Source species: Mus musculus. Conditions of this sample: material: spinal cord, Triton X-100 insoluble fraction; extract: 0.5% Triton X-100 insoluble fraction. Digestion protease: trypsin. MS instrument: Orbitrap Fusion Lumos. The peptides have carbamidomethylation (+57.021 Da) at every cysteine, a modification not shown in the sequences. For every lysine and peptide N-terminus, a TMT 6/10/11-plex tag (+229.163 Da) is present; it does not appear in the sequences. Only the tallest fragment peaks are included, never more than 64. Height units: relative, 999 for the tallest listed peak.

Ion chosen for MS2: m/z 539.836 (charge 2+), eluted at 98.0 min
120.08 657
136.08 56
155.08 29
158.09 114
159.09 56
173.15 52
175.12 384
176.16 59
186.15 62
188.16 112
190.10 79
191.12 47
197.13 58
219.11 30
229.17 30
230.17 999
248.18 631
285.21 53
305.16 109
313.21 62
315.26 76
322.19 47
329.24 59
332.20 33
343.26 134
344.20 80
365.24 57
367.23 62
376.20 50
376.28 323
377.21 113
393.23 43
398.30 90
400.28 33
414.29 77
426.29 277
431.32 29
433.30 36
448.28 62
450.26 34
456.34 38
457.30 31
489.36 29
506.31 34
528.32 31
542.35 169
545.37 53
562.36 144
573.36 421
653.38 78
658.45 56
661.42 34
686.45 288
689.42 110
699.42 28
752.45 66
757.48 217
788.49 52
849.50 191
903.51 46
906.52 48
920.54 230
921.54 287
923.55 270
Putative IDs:
1. PVFIAFR (0.50)
2. PVFLAFR (0.50)
What each peak is (top candidate): whole tag 230.17, imm. F 120.08, b(3) 573.36, y(1) 175.12, b(4) 686.45, b(2) 426.29, b(5) 757.48, y(1)-NH3 158.09, y(2)-NH3 305.16, a(2) 398.30, y(5) 653.38, y(6) 752.45, a(4) 658.45, a(3) 545.37, y(3)-NH3 376.20, y(2) 322.19, y(3) 393.23, y(4) 506.31, internal FIA 332.20